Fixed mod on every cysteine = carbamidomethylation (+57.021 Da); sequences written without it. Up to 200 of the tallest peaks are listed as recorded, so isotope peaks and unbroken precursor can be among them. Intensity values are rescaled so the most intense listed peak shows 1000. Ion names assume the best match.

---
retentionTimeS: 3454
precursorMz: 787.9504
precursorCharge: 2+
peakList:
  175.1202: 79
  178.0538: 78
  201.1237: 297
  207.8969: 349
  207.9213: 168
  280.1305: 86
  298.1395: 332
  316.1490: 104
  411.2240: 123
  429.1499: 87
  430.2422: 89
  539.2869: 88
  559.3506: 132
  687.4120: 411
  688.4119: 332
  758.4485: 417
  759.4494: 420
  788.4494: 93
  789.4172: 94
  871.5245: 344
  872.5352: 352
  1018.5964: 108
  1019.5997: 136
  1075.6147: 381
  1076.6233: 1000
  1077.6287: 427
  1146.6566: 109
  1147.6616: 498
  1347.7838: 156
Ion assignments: 175.1202 = y1; 201.1237 = a2; 298.1395 = b3-H2O; 316.1490 = b3; 411.2240 = b4-H2O; 539.2869 = b6-H2O; 559.3506 = y5; 687.4120 = y7; 688.4119 = y7 13C; 758.4485 = y8; 871.5245 = y9; 872.5352 = y9 13C; 1018.5964 = y10; 1019.5997 = y10 13C; 1075.6147 = y11; 1146.6566 = y12
Interpretation: EVSLAGFLAGAGLTLR [99%]
Chemical formula: C71H119N19O21
Monoisotopic mass: 1573.8828 Da
Intensity explained: 51%
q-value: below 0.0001
Protein match: Nudix hydrolase domain-containing protein (RAM_45380, A0A9R0P7G5)
Residues: 145-160
Measured neutral mass: 1573.886 Da
Order not shown by the fragments: E1-S3, G10-A11, G12-L15

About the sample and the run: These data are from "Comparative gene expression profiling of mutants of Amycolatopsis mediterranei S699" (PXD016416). Source organism: Amycolatopsis mediterranei S699. The sample was digested using trypsin. The data come from Q Exactive.